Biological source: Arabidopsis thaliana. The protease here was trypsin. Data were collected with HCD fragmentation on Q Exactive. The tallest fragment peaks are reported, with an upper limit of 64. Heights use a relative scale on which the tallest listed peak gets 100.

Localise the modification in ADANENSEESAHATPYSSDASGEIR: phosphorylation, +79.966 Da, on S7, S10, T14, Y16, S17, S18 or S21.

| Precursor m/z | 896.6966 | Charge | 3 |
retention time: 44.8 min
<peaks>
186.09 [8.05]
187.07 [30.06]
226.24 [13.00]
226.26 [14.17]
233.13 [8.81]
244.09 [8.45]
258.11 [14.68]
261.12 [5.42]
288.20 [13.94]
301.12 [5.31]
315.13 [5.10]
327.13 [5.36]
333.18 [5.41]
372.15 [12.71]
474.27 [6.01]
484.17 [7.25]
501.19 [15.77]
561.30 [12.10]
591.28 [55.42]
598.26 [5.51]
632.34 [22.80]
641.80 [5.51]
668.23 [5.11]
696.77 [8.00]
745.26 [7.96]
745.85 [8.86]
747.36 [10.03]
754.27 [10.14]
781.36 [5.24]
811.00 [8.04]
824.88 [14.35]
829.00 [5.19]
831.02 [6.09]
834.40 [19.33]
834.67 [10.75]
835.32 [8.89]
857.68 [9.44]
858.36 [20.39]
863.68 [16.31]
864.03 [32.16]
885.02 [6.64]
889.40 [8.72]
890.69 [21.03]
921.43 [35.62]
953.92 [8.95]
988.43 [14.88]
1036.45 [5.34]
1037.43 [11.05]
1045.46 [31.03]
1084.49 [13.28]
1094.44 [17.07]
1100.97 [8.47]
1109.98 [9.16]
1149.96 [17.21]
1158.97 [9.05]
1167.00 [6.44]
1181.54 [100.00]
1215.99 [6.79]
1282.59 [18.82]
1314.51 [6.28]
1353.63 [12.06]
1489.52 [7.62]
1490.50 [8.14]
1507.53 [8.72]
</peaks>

The fragment evidence, y16++ at 824.88, y17++ at 889.40 and y18++ at 953.92, agrees with S7 but not with S10. Compatible with y16++ at 824.88, y12 at 1282.59 and y13 at 1353.63: S7. Not compatible: T14. A fit to y11++ at 591.28, y11 at 1181.54 and y12 at 1282.59 is obtained with S7 and not with Y16. The modified residue is S7: ADANENS(+79.97)EESAHATPYSSDASGEIR.

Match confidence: 99%
Fragment ions: 288.20: y2; 474.27: y4; 561.30: y5; 632.34: y6; 747.36: y7; 834.40: y8; 921.43: y9; 1084.49: y10; 1181.54: y11; 591.28: y11++; 1282.59: y12; 641.80: y12++; 1353.63: y13; 745.85: y14++; 781.36: y15++; 824.88: y16++; 889.40: y17++; 953.92: y18++; 1094.44: y20++; 1158.97: y21++; 1215.99: y22++; 811.00: y22+++; 834.67: y23+++; 187.07: b2; 258.11: b3; 372.15: b4; 501.19: b5; 668.23: b12++; 1507.53: b14; 754.27: b14++; 988.43: y19-H3PO4++; 1045.46: y20-H3PO4++; 1109.98: y21-H3PO4++; 1149.96: y21-H2O++; 1167.00: y22-H3PO4++; 484.17: b5-NH3; 1489.52: b14-H2O; 1490.50: b14-NH3; 745.26: b14-H2O++; 890.69: precursor-H2O+++; 186.09: int AN; 233.13: int PY-CO; 244.09: int NE; 261.12: int PY; 301.12: int DAN; 315.13: int ANE